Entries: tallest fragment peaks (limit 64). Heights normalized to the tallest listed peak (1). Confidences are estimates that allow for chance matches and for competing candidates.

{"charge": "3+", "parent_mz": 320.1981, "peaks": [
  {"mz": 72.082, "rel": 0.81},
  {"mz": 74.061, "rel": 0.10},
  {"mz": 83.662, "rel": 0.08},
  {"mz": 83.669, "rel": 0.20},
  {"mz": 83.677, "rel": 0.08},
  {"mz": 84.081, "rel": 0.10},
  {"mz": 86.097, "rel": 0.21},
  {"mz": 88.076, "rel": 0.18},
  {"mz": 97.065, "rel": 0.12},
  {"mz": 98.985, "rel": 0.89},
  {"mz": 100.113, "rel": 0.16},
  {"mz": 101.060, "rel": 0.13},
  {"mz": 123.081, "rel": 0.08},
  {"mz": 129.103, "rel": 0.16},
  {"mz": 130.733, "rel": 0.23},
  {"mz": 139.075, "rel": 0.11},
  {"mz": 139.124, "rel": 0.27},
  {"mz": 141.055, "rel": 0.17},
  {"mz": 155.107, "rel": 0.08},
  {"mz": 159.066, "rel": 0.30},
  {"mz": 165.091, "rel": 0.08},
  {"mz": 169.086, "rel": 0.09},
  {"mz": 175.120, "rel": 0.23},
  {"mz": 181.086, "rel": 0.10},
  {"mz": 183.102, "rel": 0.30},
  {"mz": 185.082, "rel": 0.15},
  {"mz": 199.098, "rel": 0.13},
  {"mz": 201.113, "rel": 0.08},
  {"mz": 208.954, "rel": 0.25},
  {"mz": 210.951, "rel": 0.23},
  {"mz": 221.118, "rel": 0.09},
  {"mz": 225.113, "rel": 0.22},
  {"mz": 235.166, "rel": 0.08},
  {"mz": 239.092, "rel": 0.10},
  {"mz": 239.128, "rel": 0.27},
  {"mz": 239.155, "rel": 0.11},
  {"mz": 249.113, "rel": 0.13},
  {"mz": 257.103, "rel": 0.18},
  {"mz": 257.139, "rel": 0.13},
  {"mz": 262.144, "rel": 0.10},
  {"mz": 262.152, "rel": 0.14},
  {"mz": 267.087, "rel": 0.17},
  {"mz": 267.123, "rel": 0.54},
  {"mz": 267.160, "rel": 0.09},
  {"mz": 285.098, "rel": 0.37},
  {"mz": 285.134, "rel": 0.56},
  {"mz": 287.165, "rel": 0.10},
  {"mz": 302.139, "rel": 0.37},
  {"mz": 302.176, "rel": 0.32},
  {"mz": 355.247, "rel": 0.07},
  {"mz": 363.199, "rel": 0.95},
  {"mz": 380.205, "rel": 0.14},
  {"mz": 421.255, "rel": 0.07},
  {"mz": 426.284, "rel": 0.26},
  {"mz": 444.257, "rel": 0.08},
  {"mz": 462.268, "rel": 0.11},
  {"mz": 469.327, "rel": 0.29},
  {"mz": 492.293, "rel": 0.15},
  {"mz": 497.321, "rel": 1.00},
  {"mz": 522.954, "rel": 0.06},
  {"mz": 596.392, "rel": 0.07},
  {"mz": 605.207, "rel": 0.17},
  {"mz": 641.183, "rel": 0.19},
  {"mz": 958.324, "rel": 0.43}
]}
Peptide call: VRVAAVTSR (0.99)
Mods: none; Molecular formula: C40H75N15O12; Intensity explained: 31%; Backbone bonds with an ion: 6 of 8; Protein: Sortilin-related receptor (SORL1, Q92673); Organism: Homo sapiens; Order not shown by the fragments: V1-V3
Marked peaks: 175.120 y1 +R | 262.152 y2 +S | 363.199 y3 +T | 462.268 y4 +V | 267.160 y5 2+ +A | 355.247 b3 +VRV | 426.284 b4 +A | 497.321 b5 +A | 596.392 b6 +V | 444.257 y4-H2O | 421.255 y8-H2O 2+ | 239.155 b2-NH3 | 469.327 a5 | 72.082 Imm-V | 74.061 Imm-T

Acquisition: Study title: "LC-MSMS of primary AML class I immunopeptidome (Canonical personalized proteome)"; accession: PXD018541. Organism(s): Homo sapiens. Digestion protocol: none (no protease). Instrument of acquisition: Q Exactive HF.